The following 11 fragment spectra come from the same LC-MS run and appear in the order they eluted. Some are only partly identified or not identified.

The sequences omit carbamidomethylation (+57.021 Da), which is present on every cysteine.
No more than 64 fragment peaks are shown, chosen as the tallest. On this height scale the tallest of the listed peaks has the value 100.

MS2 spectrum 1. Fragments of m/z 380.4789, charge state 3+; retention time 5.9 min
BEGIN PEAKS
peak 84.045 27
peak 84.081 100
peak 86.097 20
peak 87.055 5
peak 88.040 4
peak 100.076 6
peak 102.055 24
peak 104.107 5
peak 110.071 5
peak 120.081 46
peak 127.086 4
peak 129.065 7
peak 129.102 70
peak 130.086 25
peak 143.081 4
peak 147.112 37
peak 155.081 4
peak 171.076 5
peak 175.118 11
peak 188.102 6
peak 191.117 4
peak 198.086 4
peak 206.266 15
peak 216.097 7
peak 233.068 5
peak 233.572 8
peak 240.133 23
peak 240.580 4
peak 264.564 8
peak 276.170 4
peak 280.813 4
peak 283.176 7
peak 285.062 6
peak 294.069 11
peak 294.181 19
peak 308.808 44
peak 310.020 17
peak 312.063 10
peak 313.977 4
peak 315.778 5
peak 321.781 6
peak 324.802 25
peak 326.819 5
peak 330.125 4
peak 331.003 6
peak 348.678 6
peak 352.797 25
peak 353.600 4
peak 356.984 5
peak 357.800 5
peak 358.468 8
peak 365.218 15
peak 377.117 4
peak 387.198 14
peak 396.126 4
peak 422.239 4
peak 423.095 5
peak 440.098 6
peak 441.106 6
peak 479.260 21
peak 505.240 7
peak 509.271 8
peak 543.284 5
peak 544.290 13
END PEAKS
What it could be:
- EKEM[Oxidation]TSAFK with an iron(III) ion in place of three protons (+52.911 Da); the site is not settled: very likely, 90%
Organism: Mus musculus
Labelled peaks: Imm-E-18 at 84.045 | Imm-K-17 at 84.081 | a1 at 102.055 | Imm-F at 120.081 | y1-18 at 129.102 | y1-17 at 130.086 | y1 at 147.112 | b2-18 at 240.133 | y2-18 at 276.170 | b4-18(2+) at 285.062 | b4(2+) at 294.069 | y2 at 294.181 | y3 at 365.218 | b3 at 440.098

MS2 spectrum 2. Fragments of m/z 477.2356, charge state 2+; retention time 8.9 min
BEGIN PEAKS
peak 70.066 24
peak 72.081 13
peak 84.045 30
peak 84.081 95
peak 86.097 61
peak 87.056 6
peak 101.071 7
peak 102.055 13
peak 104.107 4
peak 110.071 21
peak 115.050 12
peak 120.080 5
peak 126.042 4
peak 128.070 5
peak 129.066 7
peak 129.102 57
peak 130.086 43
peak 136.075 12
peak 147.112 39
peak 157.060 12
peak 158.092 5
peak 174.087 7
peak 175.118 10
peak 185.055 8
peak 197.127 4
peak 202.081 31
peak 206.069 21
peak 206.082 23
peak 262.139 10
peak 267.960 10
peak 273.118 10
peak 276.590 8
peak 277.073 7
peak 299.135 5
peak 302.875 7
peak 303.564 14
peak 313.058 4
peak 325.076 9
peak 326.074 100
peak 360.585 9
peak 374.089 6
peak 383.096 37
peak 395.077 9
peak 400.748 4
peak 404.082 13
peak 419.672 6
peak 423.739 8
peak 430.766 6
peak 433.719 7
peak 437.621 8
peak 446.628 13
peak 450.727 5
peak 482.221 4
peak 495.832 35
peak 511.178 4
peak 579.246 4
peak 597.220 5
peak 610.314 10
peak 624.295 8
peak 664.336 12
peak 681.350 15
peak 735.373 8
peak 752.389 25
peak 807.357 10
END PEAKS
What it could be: not identified

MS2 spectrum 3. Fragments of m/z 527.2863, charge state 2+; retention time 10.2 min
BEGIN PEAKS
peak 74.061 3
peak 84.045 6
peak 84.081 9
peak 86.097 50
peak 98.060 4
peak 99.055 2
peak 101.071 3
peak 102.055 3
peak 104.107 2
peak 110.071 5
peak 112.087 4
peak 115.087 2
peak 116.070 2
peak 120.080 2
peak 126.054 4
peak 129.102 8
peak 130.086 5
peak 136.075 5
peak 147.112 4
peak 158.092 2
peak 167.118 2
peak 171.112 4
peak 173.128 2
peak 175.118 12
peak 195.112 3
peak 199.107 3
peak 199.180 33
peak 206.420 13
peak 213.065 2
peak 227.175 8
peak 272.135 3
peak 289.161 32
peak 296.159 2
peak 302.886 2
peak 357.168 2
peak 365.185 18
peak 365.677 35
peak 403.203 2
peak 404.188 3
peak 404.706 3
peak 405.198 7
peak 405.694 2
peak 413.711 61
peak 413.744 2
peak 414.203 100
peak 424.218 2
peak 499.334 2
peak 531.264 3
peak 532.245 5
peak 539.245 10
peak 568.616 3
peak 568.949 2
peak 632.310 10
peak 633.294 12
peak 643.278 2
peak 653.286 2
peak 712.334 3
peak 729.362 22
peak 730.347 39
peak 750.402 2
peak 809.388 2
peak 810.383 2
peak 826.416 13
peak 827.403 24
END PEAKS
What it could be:
- LLPPTQN[Deamidated]NR: likely, 80%
- LLPPTQ[Deamidated]NNR: long shot, 20%
Localization is not certain.
Organism: Mus musculus
Labelled peaks (top candidate): Imm-T at 74.061 | Imm-Q-17 at 84.045 | Imm-L/I at 86.097 | Imm-Q at 101.071 | Imm-R-17 at 112.087 | y1-17 at 158.092 | int(PP-28) at 167.118 | int(PT-28) at 171.112 | y1 at 175.118 | int(PP) at 195.112 | int(PT) at 199.107 | a2 at 199.180 | b2 at 227.175 | y2-17 at 272.135 | y2 at 289.161 | int(PPT) at 296.159 | y6(2+) at 365.677 | y3 at 404.188 | y7-18(2+) at 405.198 | y7-17(2+) at 405.694 | y7(2+) at 414.203 | int(PPTQ) at 424.218 | y4 at 532.245 | int(PPTQN[Deamidated]) at 539.245 | y5 at 633.294 | int(PPTQN[Deamidated]N) at 653.286 | y6-18 at 712.334 | y6 at 730.347 | y7-18 at 809.388 | y7 at 827.403

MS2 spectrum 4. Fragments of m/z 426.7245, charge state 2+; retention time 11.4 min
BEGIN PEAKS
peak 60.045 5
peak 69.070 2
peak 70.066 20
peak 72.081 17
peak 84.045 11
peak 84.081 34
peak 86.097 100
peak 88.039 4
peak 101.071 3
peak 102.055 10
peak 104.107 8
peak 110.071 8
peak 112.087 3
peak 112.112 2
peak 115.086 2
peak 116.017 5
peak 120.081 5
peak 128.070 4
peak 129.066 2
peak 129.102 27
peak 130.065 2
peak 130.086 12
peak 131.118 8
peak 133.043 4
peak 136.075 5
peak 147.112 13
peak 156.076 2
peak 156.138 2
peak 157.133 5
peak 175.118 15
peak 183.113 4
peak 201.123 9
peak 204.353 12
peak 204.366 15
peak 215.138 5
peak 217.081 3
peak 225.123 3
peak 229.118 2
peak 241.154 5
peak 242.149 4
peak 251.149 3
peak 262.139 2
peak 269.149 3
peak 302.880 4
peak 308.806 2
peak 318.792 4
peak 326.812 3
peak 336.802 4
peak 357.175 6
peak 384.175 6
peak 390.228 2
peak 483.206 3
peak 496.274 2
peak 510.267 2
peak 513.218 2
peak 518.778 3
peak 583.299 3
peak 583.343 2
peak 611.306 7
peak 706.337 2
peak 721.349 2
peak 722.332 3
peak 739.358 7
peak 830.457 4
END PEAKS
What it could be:
- LQDLVDK with a sodium ion in place of a proton (+21.982 Da); the site is not settled: very likely, 90%
Labelled peaks: Imm-V at 72.081 | Imm-Q-17 at 84.045 | Imm-K-17 at 84.081 | Imm-L/I at 86.097 | Imm-D at 88.039 | Imm-Q at 101.071 | y1-18 at 129.102 | y1-17 at 130.086 | y1 at 147.112 | b2-17 at 225.123 | b2 at 242.149 | b3 at 357.175 | y4 at 496.274 | y5 at 611.306 | b6 at 706.337 | y6-18 at 721.349 | y6-17 at 722.332 | y6 at 739.358

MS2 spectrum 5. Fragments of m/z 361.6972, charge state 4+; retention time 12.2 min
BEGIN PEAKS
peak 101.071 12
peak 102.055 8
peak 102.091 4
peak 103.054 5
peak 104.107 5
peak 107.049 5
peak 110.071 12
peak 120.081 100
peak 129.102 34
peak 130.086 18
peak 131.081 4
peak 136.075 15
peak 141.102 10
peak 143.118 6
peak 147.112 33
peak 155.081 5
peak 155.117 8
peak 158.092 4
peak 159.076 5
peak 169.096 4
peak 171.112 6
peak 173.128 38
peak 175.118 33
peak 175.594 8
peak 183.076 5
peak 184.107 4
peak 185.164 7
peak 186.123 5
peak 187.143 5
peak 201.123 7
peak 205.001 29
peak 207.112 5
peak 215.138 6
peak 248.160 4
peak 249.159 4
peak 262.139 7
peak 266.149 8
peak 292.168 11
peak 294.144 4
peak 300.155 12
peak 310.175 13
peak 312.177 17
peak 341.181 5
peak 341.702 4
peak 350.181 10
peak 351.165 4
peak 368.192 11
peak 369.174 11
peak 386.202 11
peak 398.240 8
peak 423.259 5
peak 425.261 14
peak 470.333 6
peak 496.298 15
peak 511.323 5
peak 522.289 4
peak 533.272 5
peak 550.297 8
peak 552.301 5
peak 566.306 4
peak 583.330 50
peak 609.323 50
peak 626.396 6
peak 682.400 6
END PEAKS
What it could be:
- [Delta:H(2)C(2)]-KGSSFQTVSALHR: long shot, 35%
Labelled peaks: Imm-Q at 101.071 | Imm-H at 110.071 | Imm-F at 120.081 | int(SA-28) at 131.081 | b1 at 155.117 | y1-17 at 158.092 | int(SA) at 159.076 | int(TV-28) at 173.128 | y1 at 175.118 | int(TV) at 201.123 | y5(2+) at 292.168 | y2 at 312.177 | y6(2+) at 341.702 | b4-18 at 368.192 | b4-17 at 369.174 | b4 at 386.202 | y3 at 425.261 | y4 at 496.298 | b5 at 533.272 | y5-17 at 566.306 | y5 at 583.330 | y6 at 682.400

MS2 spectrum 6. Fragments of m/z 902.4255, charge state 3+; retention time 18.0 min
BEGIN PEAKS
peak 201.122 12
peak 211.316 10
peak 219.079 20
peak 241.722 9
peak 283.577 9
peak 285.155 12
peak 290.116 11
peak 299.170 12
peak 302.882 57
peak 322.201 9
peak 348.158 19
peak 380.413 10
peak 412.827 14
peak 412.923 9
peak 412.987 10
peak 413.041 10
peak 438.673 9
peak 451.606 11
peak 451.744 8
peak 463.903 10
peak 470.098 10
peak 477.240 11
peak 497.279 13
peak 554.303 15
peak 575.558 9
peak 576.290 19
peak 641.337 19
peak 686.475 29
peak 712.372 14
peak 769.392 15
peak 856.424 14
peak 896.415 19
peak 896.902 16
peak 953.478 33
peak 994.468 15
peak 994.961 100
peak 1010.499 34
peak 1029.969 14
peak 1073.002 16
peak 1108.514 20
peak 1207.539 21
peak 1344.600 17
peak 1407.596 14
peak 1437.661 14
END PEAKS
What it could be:
- SIM[Oxidation]AAAGVPVVEGYHGKDQ[Deamidated]SDQCLR: likely, 80%
Labelled peaks: b2 at 201.122 | int(M[Oxidation]AA) at 290.116 | int(AAGV) at 299.170 | b3 at 348.158 | y4 at 576.290 | precursor-18(3+) at 896.415 | y15(2+) at 896.902 | y17(2+) at 994.961 | y19(2+) at 1073.002 | y20(2+) at 1108.514 | y10 at 1207.539 | y11 at 1344.600

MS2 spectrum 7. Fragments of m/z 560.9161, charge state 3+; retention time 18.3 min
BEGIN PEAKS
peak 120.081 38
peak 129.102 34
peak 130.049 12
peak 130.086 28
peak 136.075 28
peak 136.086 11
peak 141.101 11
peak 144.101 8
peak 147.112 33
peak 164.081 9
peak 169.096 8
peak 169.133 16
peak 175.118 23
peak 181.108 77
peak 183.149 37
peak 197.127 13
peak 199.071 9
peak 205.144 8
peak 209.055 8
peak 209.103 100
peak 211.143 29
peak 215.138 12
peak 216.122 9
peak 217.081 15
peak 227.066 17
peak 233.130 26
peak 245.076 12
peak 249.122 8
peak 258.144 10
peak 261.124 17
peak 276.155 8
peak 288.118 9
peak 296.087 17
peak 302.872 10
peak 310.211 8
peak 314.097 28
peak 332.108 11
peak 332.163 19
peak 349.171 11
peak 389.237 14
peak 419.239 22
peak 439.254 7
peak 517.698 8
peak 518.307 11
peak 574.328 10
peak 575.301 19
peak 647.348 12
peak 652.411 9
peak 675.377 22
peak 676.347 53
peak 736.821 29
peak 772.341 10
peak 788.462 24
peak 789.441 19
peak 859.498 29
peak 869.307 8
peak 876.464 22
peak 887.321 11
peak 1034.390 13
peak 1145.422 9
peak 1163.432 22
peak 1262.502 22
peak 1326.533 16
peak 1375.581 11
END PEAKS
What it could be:
- HAPLVEFEEEESDK with a sodium ion in place of a proton (+21.982 Da); the site is not settled: very likely, 90%
Organism: Mus musculus
Labelled peaks: Imm-F at 120.081 | y1-18 at 129.102 | y1-17 at 130.086 | y1 at 147.112 | a2 at 181.108 | b2 at 209.103 | int(PLV) at 310.211 | int(ESD-18) at 314.097 | int(ESD) at 332.108 | y3 at 349.171 | b4 at 419.239 | int(PLVE) at 439.254 | y8(2+) at 517.698 | b5 at 518.307 | b6 at 647.348 | y12(2+) at 736.821 | y13(2+) at 772.341 | y7-18 at 869.307 | y7 at 887.321 | y8 at 1034.390 | y9-18 at 1145.422 | y9 at 1163.432 | y10 at 1262.502 | y11 at 1375.581

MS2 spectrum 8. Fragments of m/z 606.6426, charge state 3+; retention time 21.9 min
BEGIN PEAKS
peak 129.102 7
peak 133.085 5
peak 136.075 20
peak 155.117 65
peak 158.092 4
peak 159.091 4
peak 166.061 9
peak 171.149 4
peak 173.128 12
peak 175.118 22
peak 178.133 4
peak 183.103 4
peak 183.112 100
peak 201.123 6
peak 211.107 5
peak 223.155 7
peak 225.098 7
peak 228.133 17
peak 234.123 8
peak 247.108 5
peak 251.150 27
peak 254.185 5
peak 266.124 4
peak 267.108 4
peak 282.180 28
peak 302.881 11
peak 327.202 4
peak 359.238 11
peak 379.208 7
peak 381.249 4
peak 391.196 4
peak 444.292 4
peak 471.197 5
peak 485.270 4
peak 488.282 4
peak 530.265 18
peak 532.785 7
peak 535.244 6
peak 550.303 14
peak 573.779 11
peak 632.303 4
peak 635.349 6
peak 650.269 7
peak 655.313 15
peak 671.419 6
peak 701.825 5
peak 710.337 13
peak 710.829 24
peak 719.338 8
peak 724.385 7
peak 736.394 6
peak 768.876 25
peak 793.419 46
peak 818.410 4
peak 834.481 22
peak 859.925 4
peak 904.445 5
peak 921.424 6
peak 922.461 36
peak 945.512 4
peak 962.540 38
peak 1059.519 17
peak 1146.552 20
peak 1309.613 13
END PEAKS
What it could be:
- [Delta:H(2)C(2)]-VGVVQYSHEGTFEAIR: toss-up, 60%
Labelled peaks: Imm-Y at 136.075 | a2 at 155.117 | y1-17 at 158.092 | y1 at 175.118 | b2 at 183.112 | int(SH) at 225.098 | int(VQ) at 228.133 | a3 at 254.185 | int(HE) at 267.108 | b3 at 282.180 | int(VVQ) at 327.202 | y3 at 359.238 | b4 at 381.249 | int(VQY) at 391.196 | y4 at 488.282 | y9(2+) at 530.265 | y10(2+) at 573.779 | y5 at 635.349 | y11(2+) at 655.313 | y12-18(2+) at 710.337 | y12-17(2+) at 710.829 | y12(2+) at 719.338 | y6 at 736.394 | y13(2+) at 768.876 | y7 at 793.419 | y14(2+) at 818.410 | y8-18 at 904.445 | y8 at 922.461 | y9 at 1059.519 | y10 at 1146.552 | y11 at 1309.613

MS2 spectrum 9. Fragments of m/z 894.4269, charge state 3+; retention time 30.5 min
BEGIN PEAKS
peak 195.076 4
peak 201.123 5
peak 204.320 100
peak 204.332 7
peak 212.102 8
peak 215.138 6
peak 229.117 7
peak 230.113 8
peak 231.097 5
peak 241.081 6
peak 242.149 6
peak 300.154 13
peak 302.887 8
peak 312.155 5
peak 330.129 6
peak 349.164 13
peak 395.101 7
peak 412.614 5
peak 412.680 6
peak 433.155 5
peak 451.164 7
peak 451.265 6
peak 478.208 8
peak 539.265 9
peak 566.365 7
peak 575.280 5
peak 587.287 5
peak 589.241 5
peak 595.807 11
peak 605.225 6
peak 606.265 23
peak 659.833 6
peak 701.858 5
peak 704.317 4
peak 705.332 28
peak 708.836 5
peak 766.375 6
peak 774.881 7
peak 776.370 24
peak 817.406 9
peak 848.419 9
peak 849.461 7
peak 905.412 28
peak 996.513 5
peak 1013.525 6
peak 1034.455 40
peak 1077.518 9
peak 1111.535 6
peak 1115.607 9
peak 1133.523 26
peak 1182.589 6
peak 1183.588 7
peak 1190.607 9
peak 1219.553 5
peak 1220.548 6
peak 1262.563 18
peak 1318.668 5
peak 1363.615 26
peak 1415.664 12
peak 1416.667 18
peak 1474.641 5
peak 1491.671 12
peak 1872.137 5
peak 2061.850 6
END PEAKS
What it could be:
- KKM[Oxidation]ESDLTQLQTEVEEAVQECR[Methyl]: very likely, 85%
- KKM[Oxidation]ESDLTQLQTEVEEAVQE[Methyl]CR: long shot, 5%
Localization is not certain.
Mods: oxidation on M3 and methylation on R22
Intensity explained: 57%
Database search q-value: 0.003
Organism: Mus musculus
Order taken from the database: K1-L7, T8-Q9, C21-R22
Labelled peaks (top candidate): int(DL-28) at 201.123 | int(TQ-18) at 212.102 | int(LT) at 215.138 | int(DL) at 229.117 | int(TQ) at 230.113 | y3-17(2+) at 231.097 | int(QL) at 242.149 | int(EAV) at 300.154 | int(EEA) at 330.129 | y2 at 349.164 | y3 at 478.208 | b9(2+) at 539.265 | y4-17 at 589.241 | b10(2+) at 595.807 | y4 at 606.265 | b11(2+) at 659.833 | y5 at 705.332 | b13-17(2+) at 766.375 | b13(2+) at 774.881 | y6 at 776.370 | b7 at 848.419 | y7 at 905.412 | b9-64 at 1013.525 | y8 at 1034.455 | b9 at 1077.518 | y9 at 1133.523 | b10 at 1190.607 | y10 at 1262.563 | b11 at 1318.668 | y11 at 1363.615 | y12-17 at 1474.641 | y12 at 1491.671

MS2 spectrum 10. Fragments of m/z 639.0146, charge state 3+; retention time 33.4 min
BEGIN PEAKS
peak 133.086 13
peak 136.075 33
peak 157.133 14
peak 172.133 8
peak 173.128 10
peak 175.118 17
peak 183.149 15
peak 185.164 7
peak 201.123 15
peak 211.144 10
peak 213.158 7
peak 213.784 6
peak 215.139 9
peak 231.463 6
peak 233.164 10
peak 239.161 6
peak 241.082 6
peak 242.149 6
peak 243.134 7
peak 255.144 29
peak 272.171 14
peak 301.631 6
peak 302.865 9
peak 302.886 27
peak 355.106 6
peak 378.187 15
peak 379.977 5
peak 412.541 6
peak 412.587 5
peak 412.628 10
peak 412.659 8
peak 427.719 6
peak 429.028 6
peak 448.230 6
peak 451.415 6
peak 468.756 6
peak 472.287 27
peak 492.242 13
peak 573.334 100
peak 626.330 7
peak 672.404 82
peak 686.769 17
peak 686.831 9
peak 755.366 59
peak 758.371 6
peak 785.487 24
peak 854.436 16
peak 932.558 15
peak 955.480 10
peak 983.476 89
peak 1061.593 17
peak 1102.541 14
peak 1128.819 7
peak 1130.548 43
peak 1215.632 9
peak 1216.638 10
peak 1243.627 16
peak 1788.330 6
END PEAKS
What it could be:
- [Acetyl]-LREGQEVEFLVTSLPR: likely, 65%
Labelled peaks: int(VT-28) at 173.128 | y1 at 175.118 | int(LP-28) at 183.149 | int(LV-28) at 185.164 | int(VT) at 201.123 | int(LP) at 211.144 | int(LV) at 213.158 | y2-17 at 255.144 | y2 at 272.171 | b6(2+) at 378.187 | b7(2+) at 427.719 | y4 at 472.287 | b8(2+) at 492.242 | y5 at 573.334 | b5 at 626.330 | y6 at 672.404 | b6 at 755.366 | y7 at 785.487 | b7 at 854.436 | y8 at 932.558 | a8 at 955.480 | b8 at 983.476 | y9 at 1061.593 | b9 at 1130.548 | a10 at 1215.632 | a10 13C at 1216.638 | b10 at 1243.627

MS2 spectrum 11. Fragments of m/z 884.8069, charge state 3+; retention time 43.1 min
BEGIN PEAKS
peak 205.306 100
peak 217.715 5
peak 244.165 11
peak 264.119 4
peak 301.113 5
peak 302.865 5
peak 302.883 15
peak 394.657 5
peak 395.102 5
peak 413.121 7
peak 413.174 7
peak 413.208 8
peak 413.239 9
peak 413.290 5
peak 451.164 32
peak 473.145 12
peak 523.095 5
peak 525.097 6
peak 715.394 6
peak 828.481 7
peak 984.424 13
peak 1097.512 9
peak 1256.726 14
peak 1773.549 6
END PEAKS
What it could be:
- NAN[Deamidated]PSELEQIVLSPAFILAAESLPK: toss-up, 50%
- N[Deamidated]ANPSELEQIVLSPAFILAAESLPK: long shot, 35%
Localization is not certain.
Organism: Mus musculus
Labelled peaks (top candidate): y2 at 244.165 | b3 at 301.113 | y7 at 715.394 | y8 at 828.481 | b9 at 984.424 | b10 at 1097.512 | y12 at 1256.726

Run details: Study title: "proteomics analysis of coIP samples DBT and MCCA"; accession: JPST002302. The material is from Mus musculus. Proteins were subjected to digestion with trypsin. The spectra come from Q Exactive, and fragmentation was by HCD.